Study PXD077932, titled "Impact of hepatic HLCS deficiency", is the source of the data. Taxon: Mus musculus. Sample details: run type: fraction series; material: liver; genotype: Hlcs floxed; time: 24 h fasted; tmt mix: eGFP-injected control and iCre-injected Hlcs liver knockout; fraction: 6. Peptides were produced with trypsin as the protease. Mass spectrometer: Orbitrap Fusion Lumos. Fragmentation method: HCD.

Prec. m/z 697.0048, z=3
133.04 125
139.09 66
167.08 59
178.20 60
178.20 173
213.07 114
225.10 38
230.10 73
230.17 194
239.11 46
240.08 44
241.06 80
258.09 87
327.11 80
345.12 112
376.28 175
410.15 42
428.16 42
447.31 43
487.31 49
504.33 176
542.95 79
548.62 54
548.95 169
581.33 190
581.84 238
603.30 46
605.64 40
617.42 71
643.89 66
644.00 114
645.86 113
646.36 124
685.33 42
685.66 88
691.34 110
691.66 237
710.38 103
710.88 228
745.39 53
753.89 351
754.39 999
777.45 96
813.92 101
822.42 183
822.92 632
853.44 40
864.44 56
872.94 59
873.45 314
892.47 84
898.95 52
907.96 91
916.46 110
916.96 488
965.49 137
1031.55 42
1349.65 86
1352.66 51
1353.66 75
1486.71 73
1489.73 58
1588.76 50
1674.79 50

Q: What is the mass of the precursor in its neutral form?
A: Applying (m/z − 1.00728) × 3 yields 2087.993 Da.

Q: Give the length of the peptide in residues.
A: 15 residues long.

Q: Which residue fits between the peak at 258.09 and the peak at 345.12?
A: Subtraction gives 87.03, which matches the residue mass of serine (S) (87.03).

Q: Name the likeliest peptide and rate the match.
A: C(cam)PSTHSEELRDC(cam)IQK(tmt), 99%

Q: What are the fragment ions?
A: [(133.04, "a1"), (230.10, "a2"), (230.17, "whole tag"), (240.08, "b2-H2O"), (258.09, "b2"), (327.11, "b3-H2O"), (345.12, "b3"), (376.28, "y1"), (428.16, "b4-H2O"), (487.31, "y2-NH3"), (504.33, "y2"), (581.33, "y7^2"), (581.84, "y7^2 13C"), (617.42, "y3"), (645.86, "y8^2"), (646.36, "y8^2 13C"), (691.34, "parent-NH3^3"), (691.66, "parent-NH3^3 13C"), (710.38, "y9^2"), (745.39, "y10-NH3^2"), (753.89, "y10^2"), (777.45, "y4"), (813.92, "y11-NH3^2"), (822.42, "y11^2"), (872.94, "y12^2"), (892.47, "y5"), (916.46, "y13^2"), (1031.55, "y6-NH3")]

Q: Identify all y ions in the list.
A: y1, y2, y3, y4, y5, y7, y8, y9, y10, y11, y12 and y13.

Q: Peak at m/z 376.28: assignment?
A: It is y1 at m/z 376.28: the last residue (K), charge 1+.

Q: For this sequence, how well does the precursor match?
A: Expected m/z 697.0050; deviation -0.3 ppm.

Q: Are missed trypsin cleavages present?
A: 1: after R10.